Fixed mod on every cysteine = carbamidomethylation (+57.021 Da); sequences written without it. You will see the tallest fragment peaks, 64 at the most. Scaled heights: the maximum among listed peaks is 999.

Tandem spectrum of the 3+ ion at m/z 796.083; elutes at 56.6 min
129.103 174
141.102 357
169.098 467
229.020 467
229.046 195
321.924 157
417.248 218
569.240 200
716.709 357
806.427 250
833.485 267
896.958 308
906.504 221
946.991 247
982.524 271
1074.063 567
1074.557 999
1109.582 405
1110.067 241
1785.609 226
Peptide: APAPSAVVSSRN(+0.98)GGETAPGPLGPAPK (tentative, 50%)
Identified fragments: y9 833.485, y9++ 417.248, y19++ 896.958, y23++ 1074.063, y24++ 1109.582, b2 169.098, y1-H2O 129.103, a2 141.102, y23++ 13C 1074.557

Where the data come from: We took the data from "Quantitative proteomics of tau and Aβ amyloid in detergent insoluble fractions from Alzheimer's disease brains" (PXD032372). Sample organism: Homo sapiens. Sarkosyl-insoluble pellets from frontal cortex of Alzheimer's disease brains were analysed by quantitative proteomics to measure amyloid-beta and tau peptides and their modifications. All runs are from AD brains; there is no control group. Experimental condition: material: frontal cortex; clinical group: Alzheimer's disease. The protease used was trypsin. The peptide ions were fragmented by HCD; the mass spectrometer was Orbitrap Eclipse.